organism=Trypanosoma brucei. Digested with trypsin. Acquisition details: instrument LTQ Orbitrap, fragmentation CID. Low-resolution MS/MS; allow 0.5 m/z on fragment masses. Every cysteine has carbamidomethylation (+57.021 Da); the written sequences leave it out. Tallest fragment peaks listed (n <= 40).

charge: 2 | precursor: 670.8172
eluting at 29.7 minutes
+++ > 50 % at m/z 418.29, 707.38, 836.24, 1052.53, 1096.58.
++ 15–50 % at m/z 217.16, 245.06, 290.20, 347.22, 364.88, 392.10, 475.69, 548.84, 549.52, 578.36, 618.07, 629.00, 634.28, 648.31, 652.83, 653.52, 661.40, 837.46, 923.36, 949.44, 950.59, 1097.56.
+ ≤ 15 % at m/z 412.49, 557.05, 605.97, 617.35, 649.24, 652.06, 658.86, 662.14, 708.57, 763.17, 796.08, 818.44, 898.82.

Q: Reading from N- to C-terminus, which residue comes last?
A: The residue is lysine (K).

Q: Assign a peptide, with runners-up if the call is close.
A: MIFIEECPSSK - 99%

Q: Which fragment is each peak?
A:
1096.58: y9
836.24: y7
418.29: y4
707.38: y6
548.84: y9++
923.36: b7
949.44: y8
634.28: b5
578.36: y5
1097.56: y9 iso1
392.10: b3
245.06: b2
217.16: a2
950.59: y8 iso1
708.57: y6 iso1
662.14: p-H2O++
763.17: b6

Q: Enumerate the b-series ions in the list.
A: b2, b3, b5, b6 and b7.

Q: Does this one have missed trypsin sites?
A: None.

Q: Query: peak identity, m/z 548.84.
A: The ion y9++ accounts for m/z 548.84: the last 9 residues (FIEECPSSK), charge 2+.

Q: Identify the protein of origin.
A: T-complex protein 1 subunit epsilon (Tb11.01.5860, Q382B2), residues 367 to 377.